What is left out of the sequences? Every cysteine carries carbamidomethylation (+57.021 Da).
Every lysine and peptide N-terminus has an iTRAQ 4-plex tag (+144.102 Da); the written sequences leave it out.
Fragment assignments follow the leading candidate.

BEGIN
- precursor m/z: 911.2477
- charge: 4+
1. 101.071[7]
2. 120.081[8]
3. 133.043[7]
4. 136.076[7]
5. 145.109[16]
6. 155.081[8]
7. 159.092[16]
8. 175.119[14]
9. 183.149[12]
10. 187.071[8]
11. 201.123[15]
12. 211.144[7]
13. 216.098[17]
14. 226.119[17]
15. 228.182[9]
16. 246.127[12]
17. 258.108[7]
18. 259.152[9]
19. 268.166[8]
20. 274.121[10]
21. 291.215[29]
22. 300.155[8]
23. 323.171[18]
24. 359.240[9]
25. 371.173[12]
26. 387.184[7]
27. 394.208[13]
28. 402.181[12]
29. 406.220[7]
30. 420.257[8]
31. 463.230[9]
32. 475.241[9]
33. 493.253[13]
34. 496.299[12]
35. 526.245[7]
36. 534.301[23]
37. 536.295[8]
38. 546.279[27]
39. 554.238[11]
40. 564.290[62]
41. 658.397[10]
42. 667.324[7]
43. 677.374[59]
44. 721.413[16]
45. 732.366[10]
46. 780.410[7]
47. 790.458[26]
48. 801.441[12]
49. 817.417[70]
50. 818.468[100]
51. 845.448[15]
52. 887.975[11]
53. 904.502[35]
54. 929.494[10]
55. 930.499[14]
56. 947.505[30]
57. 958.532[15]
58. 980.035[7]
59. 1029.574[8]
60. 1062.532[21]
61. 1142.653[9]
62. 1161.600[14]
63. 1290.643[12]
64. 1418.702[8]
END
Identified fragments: 291.22 -> y1 +K | 420.26 -> y2 +E | 534.30 -> y3 +N | 817.42 -> y6 +PAD | 930.50 -> y7 +I | 658.40 -> y9^2 +KL | 887.98 -> y14^2 | 980.04 -> y16^2 +AI | 259.15 -> b1 +N | 406.22 -> b2 +F | 493.25 -> b3 +S | 564.29 -> b4 +A | 677.37 -> b5 +I | 790.46 -> b6 +I | 904.50 -> b7 +N | 475.24 -> b3-H2O | 546.28 -> b4-H2O | 536.30 -> a4 | 183.15 -> internal IP-CO | 187.07 -> internal AD | 211.14 -> internal IP | 216.10 -> internal GAS | 226.12 -> internal PQ | 246.13 -> internal CI-CO | 274.12 -> internal CI | 323.17 -> internal PPQ | 394.21 -> internal PPQA | 554.24 -> internal PPQAC | 667.32 -> internal PPQACI | 101.07 -> imm. Q | 120.08 -> imm. F | 133.04 -> imm. C(cam) | 145.11 -> cleaved tag
Match: NFSAIINPPQACILAIGASEDKLIPADNEK
Chance of being right: 99%
Mods: only the fixed ones; Chemical formula: C153[13C]9H265N40[15N]3O49S; Precursor mass error: +3.2 ppm; Intensity explained: 57%; Cleavages seen: 15 of 29; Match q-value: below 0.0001; Protein's organism: Mus musculus; Observed mass: 3640.962 Da

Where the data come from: Source species: Mus musculus. Recorded for this sample: material: sperm; itraq mix: Cmtm4 knockout and wild type. Proteolytic enzyme: trypsin. Data were collected on Q Exactive.